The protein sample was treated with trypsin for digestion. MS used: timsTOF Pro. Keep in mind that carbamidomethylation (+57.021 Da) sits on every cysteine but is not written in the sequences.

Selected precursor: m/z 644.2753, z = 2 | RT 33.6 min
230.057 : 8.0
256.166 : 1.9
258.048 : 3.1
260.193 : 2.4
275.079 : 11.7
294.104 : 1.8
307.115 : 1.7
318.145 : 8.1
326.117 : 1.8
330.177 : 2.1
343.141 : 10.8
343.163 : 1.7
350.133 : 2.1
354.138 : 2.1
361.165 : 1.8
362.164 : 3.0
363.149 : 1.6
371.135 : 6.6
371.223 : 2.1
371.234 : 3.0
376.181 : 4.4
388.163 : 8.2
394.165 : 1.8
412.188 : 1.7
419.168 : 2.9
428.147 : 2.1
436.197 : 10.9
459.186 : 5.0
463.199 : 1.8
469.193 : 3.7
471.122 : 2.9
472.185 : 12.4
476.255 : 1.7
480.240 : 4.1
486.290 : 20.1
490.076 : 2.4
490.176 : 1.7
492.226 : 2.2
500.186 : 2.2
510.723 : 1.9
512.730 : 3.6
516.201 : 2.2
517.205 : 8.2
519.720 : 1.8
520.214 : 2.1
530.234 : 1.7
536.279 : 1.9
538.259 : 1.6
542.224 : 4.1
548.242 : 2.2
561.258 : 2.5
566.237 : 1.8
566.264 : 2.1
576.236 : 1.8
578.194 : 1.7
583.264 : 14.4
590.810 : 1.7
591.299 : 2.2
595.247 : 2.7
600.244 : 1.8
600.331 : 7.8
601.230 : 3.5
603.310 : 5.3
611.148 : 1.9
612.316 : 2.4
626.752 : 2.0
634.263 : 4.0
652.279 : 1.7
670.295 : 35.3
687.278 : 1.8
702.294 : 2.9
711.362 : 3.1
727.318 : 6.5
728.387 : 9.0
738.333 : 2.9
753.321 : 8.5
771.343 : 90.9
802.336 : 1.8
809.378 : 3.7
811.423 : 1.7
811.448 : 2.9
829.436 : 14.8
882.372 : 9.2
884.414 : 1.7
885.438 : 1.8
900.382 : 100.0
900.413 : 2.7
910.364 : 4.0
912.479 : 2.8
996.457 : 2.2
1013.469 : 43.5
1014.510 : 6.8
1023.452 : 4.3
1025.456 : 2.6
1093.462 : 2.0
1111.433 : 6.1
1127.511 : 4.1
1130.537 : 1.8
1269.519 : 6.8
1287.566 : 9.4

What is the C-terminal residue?
R (arginine).

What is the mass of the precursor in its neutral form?
1286.536 Da. Working: subtract the proton mass 1.00728 from the m/z, then multiply by 2.

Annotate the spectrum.
436.197 y3 +TCR; 583.264 y4 +F; 670.295 y5 +S; 771.343 y6 +T; 900.382 y7 +E; 1013.469 y8 +I; 1127.511 y9 +N; 275.079 b2 +CN; 388.163 b3 +I; 517.205 b4 +E; 419.168 y3-NH3; 566.237 y4-NH3; 652.279 y5-H2O; 882.372 y7-H2O; 371.135 b3-NH3; 600.244 b5-H2O; 601.230 b5-NH3; 687.278 b6-H2O

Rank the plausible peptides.
CNIETSFTCR
ID confidence: high, 99%